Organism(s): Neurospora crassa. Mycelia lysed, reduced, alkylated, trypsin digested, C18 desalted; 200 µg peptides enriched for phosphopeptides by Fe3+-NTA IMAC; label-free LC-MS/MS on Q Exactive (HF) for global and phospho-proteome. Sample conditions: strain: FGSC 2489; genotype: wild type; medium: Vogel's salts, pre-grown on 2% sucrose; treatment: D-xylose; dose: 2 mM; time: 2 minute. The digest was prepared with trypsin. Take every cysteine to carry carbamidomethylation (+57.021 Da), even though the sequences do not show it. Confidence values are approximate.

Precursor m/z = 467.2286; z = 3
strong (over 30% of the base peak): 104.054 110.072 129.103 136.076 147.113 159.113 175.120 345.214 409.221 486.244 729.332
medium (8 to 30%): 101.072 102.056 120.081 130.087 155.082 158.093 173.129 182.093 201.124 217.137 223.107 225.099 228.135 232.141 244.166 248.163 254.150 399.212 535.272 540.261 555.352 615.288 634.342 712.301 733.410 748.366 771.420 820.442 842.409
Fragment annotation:
* 175.120 = y1
* 399.212 = y3
* 486.244 = y4
* 615.288 = y5
* 729.332 = y6
* 842.409 = y7
* 158.093 = y1-NH3
* 712.301 = y6-NH3
* 182.093 = b2-H2O
* 409.221 = b4-H2O
* 540.261 = b5-H2O
* 101.072 = a1
* 102.056 = immonium E
* 104.054 = immonium M
* 110.072 = immonium H
Candidates:
1. QAVQMLNESSHR	99%
Modified residues: none
Elemental formula: C56H94N20O20S
Calculated monoisotopic mass: 1398.6674 Da
Explained intensity: 40%
Bonds covered: 6 of 11
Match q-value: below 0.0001
Neutral mass: 1398.664 Da